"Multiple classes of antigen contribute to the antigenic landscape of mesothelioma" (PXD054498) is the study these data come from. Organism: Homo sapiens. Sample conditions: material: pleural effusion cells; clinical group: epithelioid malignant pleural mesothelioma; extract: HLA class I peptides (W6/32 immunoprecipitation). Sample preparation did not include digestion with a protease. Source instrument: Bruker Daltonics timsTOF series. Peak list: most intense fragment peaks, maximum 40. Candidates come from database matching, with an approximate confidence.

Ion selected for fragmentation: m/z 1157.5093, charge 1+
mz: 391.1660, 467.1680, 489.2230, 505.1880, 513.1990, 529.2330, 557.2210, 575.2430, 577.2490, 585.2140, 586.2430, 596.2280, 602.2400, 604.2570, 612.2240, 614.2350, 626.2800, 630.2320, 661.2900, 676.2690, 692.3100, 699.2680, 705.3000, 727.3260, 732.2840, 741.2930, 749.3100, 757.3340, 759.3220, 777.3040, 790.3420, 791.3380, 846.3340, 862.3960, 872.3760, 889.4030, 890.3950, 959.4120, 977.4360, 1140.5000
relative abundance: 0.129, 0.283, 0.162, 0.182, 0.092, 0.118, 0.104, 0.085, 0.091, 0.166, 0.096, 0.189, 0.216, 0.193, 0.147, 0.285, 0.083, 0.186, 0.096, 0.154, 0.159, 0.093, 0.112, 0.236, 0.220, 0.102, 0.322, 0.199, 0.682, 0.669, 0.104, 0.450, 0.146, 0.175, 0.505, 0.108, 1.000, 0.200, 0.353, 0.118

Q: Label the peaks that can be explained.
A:
- b4, 467.1680
- b5, 630.2320
- b6, 777.3040
- b7, 890.3950
- b8, 977.4360
- b5-H2O, 612.2240
- b6-H2O, 759.3220
- b7-H2O, 872.3760
- b8-H2O, 959.4120
- a5, 602.2400
- a6, 749.3100
- a7, 862.3960
- prec-NH3, 1140.5000
- int(SDYF), 513.1990

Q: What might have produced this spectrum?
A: YTSDYFISY-(amid), probability 99%
Likely also present: WVDPYEVSY (1+), giving b5 661.2900, y6 757.3340, b6 790.3420, b7 889.4030